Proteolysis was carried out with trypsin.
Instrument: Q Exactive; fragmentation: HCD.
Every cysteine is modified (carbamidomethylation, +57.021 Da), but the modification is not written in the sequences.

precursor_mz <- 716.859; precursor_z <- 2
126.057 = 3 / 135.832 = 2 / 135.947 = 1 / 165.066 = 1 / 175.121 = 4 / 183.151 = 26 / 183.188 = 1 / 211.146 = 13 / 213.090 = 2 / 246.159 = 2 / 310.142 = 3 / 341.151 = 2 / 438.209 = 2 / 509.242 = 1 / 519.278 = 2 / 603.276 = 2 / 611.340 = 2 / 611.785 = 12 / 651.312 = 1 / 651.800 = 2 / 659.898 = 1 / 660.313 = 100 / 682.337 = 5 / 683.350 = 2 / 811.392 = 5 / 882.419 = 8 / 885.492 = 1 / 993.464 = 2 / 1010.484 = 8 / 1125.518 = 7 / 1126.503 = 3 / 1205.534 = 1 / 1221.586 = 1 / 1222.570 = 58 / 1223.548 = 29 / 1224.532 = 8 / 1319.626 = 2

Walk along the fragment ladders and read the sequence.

In neutral form, the 2+ precursor at m/z 716.859 has a mass of 1431.703 Da.

The y ladder begins at 19.018 (water plus a proton) and is read from the C-terminus:
y1 175.121: +156.103 = R
y2 246.159: +71.038 = A
y4 519.278: +273.119 = a gap that may be C(+57.02) + L/I, or S + W (this step gives no order)
y5 682.337: +163.059 = Y
y6 811.392: +129.055 = E
y7 882.419: +71.027 = A
y8 1010.484: +128.065 = Q
y9 1125.518: +115.034 = D
y10 1222.570: +97.052 = P
y11 1319.626: +97.056 = P
Beyond the last y ion, up to the whole peptide (MH+): 113.08 = L/I

These singly charged ions give only part of the sequence: LPPDQAEY(273.119 Da)AR. L stands for leucine or isoleucine, which have the same mass.

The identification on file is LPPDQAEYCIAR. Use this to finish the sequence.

273.119 = C(cam)I (calculated 273.115)
Its calculated mass is 1431.682 Da, and the precursor gives 1431.703.

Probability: 0.99
Peaks accounted for: y1 at 175.121; a2 at 183.151; b2 at 211.146; internal PD at 213.090; y2 at 246.159; internal PPD at 310.142; internal PDQ at 341.151; internal PPDQA at 509.242; y4 at 519.278; y10-17^2 at 603.276; y10^2 at 611.785; y11-18^2 at 651.312; y11-17^2 at 651.800; y11^2 at 660.313; y5 at 682.337; y6 at 811.392; y7 at 882.419; y8-17 at 993.464; y8 at 1010.484; y9 at 1125.518; y10-17 at 1205.534; y10 at 1222.570; y11 at 1319.626